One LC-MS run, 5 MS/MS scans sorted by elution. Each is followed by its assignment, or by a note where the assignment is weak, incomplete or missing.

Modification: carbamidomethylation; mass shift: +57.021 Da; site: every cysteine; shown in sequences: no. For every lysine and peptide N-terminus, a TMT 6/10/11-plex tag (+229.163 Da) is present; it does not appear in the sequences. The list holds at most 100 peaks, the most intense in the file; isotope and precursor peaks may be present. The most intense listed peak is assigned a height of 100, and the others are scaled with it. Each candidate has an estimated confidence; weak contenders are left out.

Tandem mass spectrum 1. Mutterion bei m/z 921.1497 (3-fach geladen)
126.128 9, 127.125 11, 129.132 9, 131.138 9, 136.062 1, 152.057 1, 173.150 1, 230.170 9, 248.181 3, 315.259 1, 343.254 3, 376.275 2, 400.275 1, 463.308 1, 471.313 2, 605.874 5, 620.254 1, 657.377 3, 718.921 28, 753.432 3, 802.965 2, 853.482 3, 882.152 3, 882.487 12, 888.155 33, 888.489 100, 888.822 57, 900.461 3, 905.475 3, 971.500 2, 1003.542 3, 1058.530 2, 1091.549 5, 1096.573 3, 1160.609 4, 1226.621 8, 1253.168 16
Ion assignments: 376.275 y1+, 463.308 y2+, 853.482 y6+, 605.874 y7++, 718.921 y9++, 343.254 b1+, 400.275 b2+, 471.313 b3+, 657.377 b5+, 900.461 b8+, 971.500 b9+, 1058.530 b10+, 753.432 y10-H3PO4++, 802.965 y11-H3PO4++, 1003.542 y16-H3PO4++, 1096.573 y18-H3PO4++, 1160.609 y20-H3PO4++, 1226.621 b12-H3PO4+, 315.259 a1+, 888.155 precursor-H3PO4+++, 230.170 cleaved tag, 126.128 tag reporter, 127.125 tag reporter, 129.132 tag reporter, 131.138 tag reporter, 888.489 precursor-H3PO4+++ M+1, 888.822 precursor-H3PO4+++ M+2
Candidate sequences:
- LGAGEGGEASVS[Phospho]PEKTSTTSK as its M+1 isotope | near certain
Formula: C105[13C]12H198N26[15N]3O44P
Matched intensity: 87%

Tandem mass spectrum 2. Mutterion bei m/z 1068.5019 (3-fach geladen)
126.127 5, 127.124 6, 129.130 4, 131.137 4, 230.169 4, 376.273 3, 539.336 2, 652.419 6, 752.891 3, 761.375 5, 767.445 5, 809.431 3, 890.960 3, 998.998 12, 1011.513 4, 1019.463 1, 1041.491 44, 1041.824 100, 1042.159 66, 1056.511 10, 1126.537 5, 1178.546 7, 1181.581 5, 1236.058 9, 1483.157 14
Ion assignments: 376.273 y1+, 539.336 y2+, 652.419 y3+, 767.445 y4+, 1011.513 y6+, 1126.537 y7+, 761.375 b4+, 1019.463 b6+, 752.891 b8++, 809.431 b9++, 890.960 b10++, 230.169 cleaved tag, 126.127 tag reporter, 127.124 tag reporter, 129.130 tag reporter, 131.137 tag reporter
Candidate sequences:
- ERMDEEQKLYT[Phospho]DDEDDIYK as its M+1 isotope | likely
- ERMDEEQKLY[Phospho]TDDEDDIYK as its M+1 isotope | long shot
Positional isomers that this scan does not fully resolve.

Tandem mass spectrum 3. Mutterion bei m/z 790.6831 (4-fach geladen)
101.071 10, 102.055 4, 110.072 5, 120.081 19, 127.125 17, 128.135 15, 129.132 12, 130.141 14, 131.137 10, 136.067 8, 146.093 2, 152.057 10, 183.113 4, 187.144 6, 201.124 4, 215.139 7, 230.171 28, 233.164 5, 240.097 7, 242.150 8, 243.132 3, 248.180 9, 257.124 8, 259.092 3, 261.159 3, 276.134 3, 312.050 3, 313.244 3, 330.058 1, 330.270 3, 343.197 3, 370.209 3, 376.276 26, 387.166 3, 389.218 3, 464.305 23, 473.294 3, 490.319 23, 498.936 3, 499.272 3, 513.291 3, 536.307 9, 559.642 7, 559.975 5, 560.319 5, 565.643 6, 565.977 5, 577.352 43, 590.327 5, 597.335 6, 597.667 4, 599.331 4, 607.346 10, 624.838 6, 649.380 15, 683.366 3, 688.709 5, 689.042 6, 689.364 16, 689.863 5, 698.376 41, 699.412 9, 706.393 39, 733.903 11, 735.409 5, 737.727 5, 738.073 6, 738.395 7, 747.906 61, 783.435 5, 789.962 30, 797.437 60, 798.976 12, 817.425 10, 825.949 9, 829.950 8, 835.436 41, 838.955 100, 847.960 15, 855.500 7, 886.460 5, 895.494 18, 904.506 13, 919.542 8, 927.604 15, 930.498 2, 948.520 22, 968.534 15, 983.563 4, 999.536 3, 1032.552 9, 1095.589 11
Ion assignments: 376.276 y1+, 490.319 y2+, 577.352 y3+, 706.393 y4+, 835.436 y5+, 948.520 y6+, 1095.589 y7+, 513.291 b5++, 590.327 b7++, 698.376 b9++, 747.906 b10++, 797.437 b11++, 847.960 b12++, 904.506 b13++, 968.534 b14++, 1032.552 b15++, 473.294 y2-NH3+, 560.319 y3-NH3+, 689.364 y4-NH3+, 817.425 y5-H2O+, 927.604 b5-H3PO4+, 464.305 b5-H3PO4++, 624.838 b8-H2O++, 649.380 b9-H3PO4++, 798.976 b12-H3PO4++, 838.955 b12-H2O++, 895.494 b13-H2O++, 919.542 b14-H3PO4++, 983.563 b15-H3PO4++, 183.113 internal VT-H2O, 187.144 internal TL-CO, 201.124 internal VT, 215.139 internal TL, 233.164 internal FL-CO, 242.150 internal LQ, 257.124 internal QQ, 259.092 internal EE, 261.159 internal FL, 276.134 internal QF, 343.197 internal TLQ, 370.209 internal LQQ, 389.218 internal QFL, 101.071 Q immonium, 102.055 E immonium, 120.081 F immonium, 230.171 cleaved tag, 127.125 tag reporter, 128.135 tag reporter, 129.132 tag reporter, 130.141 tag reporter, 131.137 tag reporter
Candidate sequences:
- IKTGS[Phospho]PGSEVVTLQQFLEESNK as its M+1 isotope | very likely
- IKT[Phospho]GSPGSEVVTLQQFLEESNK as its M+1 isotope | long shot
Positional isomers that this scan does not fully resolve.
Formula: C128[13C]12H232N30[15N]3O46P
Matched intensity: 77%

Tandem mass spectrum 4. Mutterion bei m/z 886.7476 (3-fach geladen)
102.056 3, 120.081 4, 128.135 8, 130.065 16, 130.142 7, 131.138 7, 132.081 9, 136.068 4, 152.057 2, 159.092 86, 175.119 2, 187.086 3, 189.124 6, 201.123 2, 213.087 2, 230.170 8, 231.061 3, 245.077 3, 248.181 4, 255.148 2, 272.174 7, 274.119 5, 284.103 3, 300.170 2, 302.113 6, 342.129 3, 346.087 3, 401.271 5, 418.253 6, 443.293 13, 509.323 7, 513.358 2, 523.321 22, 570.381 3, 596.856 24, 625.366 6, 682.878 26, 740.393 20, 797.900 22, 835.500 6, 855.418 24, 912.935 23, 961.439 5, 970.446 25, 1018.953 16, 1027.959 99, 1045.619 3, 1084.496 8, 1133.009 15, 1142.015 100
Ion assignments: 189.124 y2+, 443.293 b2+, 835.500 b6+, 418.253 b6++, 523.321 b8++, 596.856 b9++, 625.366 b10++, 682.878 b11++, 740.393 b12++, 797.900 b13++, 855.418 b14++, 912.935 b15++, 970.446 b16++, 1027.959 b17++, 1084.496 b18++, 1142.015 b19++, 961.439 b16-H2O++, 1018.953 b17-H2O++, 1133.009 b19-H2O++, 231.061 internal DD, 272.174 internal WL-CO, 274.119 internal DW-CO, 300.170 internal WL, 302.113 internal DW, 346.087 internal DDD, 120.081 F immonium, 159.092 W immonium, 230.170 cleaved tag, 128.135 tag reporter, 130.142 tag reporter, 131.138 tag reporter
Candidate sequences:
- GRPPPTPLFGDDDDDDDIDWLG as its M+1 isotope | near certain
Formula: C114[13C]4H170N27[15N]O42
Matched intensity: 89%

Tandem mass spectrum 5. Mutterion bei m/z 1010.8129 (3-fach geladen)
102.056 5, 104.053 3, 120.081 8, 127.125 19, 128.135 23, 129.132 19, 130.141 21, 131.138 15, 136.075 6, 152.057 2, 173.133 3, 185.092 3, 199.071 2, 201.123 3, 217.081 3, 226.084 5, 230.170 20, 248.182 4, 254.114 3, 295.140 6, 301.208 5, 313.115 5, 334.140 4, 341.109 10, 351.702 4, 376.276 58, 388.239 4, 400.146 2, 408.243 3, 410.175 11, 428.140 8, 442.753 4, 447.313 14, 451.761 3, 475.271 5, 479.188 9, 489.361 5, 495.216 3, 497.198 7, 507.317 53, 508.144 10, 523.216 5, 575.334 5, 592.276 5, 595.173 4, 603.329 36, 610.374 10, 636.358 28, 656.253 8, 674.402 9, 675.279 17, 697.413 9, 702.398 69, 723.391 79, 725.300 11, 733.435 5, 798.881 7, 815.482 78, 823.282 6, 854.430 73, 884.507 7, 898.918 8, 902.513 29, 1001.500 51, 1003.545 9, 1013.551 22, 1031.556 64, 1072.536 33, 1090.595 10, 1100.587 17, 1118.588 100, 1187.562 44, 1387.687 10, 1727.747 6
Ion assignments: 376.276 y1+, 507.317 y2+, 636.358 y3+, 723.391 y4+, 854.430 y5+, 1001.500 y6+, 1072.536 y7+, 1187.562 y8+, 1387.687 y10+, 301.208 b1+, 388.239 b2+, 475.271 b3+, 603.329 b4+, 702.398 b5+, 815.482 b6+, 902.513 b7+, 1031.556 b8+, 1118.588 b9+, 884.507 b7-H2O+, 1013.551 b8-H2O+, 1100.587 b9-H2O+, 575.334 a4+, 674.402 a5+, 1090.595 a9+, 199.071 internal SE-H2O, 201.123 internal LS, 217.081 internal SE, 334.140 internal DAF, 102.056 E immonium, 104.053 M immonium, 120.081 F immonium, 230.170 cleaved tag, 127.125 tag reporter, 128.135 tag reporter, 129.132 tag reporter, 130.141 tag reporter, 131.138 tag reporter
Candidate sequences:
- ASSQVLSESP[Oxidation]S[Phospho]QDSLDAFMSEMK as its M+2 isotope | near certain
Formula: C118[13C]8H205N28[15N]2O49PS2
Matched intensity: 81%

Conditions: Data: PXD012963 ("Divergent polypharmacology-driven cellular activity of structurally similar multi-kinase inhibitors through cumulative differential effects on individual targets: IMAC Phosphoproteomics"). In terms of species, the sample is from Homo sapiens. H1155 cells treated 3 h with 1 µM drug or DMSO; TMT 6-plex labelling, basic pH reversed-phase fractionation into 12 fractions, IMAC phosphopeptide enrichment; nano C18 LC, 120 min gradient, Q Exactive Plus data-dependent MS/MS. Recorded for this sample: strain: NCI-H1155; material: cells; health: lung cancer cell line; dose: 1 µM; time: 3 h; extract: IMAC phosphopeptide enrichment; tmt channels: DMSO vehicle, foretinib, cabozantinib (duplicates each). enzyme=trypsin.